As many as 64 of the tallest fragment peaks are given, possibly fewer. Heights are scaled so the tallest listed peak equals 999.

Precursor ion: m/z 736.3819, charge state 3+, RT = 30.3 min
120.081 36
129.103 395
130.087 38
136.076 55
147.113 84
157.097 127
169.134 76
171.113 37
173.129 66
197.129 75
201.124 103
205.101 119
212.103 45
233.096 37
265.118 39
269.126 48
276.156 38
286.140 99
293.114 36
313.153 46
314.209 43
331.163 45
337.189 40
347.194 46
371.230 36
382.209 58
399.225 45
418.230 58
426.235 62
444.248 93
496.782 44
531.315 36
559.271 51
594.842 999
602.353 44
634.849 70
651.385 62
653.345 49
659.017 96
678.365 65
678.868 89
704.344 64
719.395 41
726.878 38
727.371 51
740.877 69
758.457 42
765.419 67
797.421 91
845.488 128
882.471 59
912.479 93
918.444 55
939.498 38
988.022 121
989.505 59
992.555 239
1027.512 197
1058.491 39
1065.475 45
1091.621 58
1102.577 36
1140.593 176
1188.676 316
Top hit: TMPNGIIYNTLDVEKYAHK 0.90
PTMs: none; Chemical formula: C99H155N25O30S; Share of listed intensity explained: 23%; Bonds covered: 8 of 18; Protein: Phosphoesterase, RecJ-like:RNA binding S1:OB-fold nucleic acid binding domain Related protein (MMP1314, Q6LXN5); Residues: 638-656
Ions assigned: 129.103 [y1-18]; 130.087 [y1-17]; 136.076 [imm. Y]; 147.113 [y1]; 205.101 [a2]; 233.096 [b2]; 659.017 [y17(3+)]; 740.877 [y12(2+)]; 797.421 [y13(2+)]; 882.471 [y15(2+)]; 918.444 [b16-17(2+)]; 939.498 [y16(2+)]; 988.022 [y17(2+)]; 989.505 [y8]; 1102.577 [y9]
Probable second peptide in the scan: DSKLDFYALAAEK, 2+, precursor 735.88. Ions: 276.156 [y2]; 331.163 [b3]; 347.194 [y3]; 418.230 [y4]; 444.248 [b4]; 531.315 [y5]; 559.271 [b5]; 602.353 [y6]; 765.419 [y7]; 912.479 [y8]; 1027.512 [y9]; 1140.593 [y10]

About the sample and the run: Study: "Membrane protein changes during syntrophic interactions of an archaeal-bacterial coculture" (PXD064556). Species in the dataset: Nitratidesulfovibrio vulgaris str. Hildenborough and Methanococcus maripaludis S2. Experimental condition: treatment: monoculture; material: whole cells; medium: CCMA medium, anaerobic, 37 °C; time: stationary phase. The enzyme used for digestion was trypsin. The fragmentation method was HCD, and the measurements were made on Orbitrap Exploris 480.